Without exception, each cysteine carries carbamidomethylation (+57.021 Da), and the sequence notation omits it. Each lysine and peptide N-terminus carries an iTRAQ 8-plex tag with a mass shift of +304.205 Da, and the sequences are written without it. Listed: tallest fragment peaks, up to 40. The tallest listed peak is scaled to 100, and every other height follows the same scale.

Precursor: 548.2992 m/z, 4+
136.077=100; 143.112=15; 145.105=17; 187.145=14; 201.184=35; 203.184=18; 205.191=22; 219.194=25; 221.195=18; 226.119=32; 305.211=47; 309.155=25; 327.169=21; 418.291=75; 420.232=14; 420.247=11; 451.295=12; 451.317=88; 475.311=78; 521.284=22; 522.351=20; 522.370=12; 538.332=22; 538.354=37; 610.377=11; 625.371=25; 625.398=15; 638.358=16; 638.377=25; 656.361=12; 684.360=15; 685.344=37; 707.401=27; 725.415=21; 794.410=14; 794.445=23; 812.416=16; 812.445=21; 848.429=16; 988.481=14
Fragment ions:
- immonium Y, 136.077
- int(PQ), 226.119
- intact tag, 305.211
- b(1), 418.291
- y(1), 451.317
- b(2), 475.311
- y(2), 538.354
- a(3), 610.377
- y(3), 625.371
- b(3), 638.377
- b(4)-H2O, 707.401
- b(4), 725.415
- b(5)-H2O, 794.445
- b(5), 812.445
Rank 1: IGYSSPQTLADQSSK (prob. 99%)
Precursor error: -5.1 ppm
Cleavages seen: 8 of 14
Source protein: long-chain-fatty-acid--CoA ligase (ACSL3, A0ABI7ZPK7)
Protein positions: 373-387
Species: Felis catus
Neutral mass: 2189.168 Da

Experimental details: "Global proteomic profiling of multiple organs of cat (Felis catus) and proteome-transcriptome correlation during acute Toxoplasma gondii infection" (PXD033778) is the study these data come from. The specimen is from Felis catus. Experimental condition: time: 7 days post-infection. The protease here was trypsin. Spectra from TripleTOF 5600.